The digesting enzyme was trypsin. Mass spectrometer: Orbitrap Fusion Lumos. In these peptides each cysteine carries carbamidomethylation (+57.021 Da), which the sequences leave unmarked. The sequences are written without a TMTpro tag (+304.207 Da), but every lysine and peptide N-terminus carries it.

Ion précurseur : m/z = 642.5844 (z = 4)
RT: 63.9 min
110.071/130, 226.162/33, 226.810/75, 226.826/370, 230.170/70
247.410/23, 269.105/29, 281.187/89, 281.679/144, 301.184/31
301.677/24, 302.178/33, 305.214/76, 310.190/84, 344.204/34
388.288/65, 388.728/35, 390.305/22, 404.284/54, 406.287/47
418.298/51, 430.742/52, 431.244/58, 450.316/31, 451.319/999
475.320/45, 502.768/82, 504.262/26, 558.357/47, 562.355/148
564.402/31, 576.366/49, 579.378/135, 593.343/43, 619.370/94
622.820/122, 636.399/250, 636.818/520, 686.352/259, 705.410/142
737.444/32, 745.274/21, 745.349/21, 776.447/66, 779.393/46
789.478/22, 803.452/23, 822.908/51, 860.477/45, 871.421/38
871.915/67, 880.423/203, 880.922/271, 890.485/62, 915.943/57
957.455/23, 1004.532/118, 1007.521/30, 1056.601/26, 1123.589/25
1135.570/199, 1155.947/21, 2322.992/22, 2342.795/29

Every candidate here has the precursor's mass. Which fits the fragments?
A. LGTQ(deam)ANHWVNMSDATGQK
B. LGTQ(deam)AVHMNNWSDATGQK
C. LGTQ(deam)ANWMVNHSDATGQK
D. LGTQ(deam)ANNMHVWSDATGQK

Option D: LGTQ(deam)ANNMHVWSDATGQK.

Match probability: 99%
Fragment ions: 110.071 [Imm-H], 226.162 [y1²⁺], 269.105 [int. MH], 281.679 [y2-NH3²⁺], 305.214 [cleaved tag], 310.190 [y3-NH3²⁺], 390.305 [a1], 418.298 [b1], 451.319 [y1], 475.320 [b2], 558.357 [b3-H2O], 562.355 [y2-NH3], 576.366 [b3], 579.378 [y2], 619.370 [y3-NH3], 636.399 [y3], 636.818 [b9²⁺], 686.352 [b10²⁺], 705.410 [b4], 737.444 [y4], 776.447 [b5], 779.393 [b11²⁺], 822.908 [b12²⁺], 871.421 [b13-H2O²⁺], 871.915 [b13-NH3²⁺], 880.423 [b13²⁺], 880.922 [b13²⁺ M+1], 890.485 [b6], 915.943 [b14²⁺], 957.455 [b15-H2O²⁺], 1004.532 [b7], 1135.570 [b8]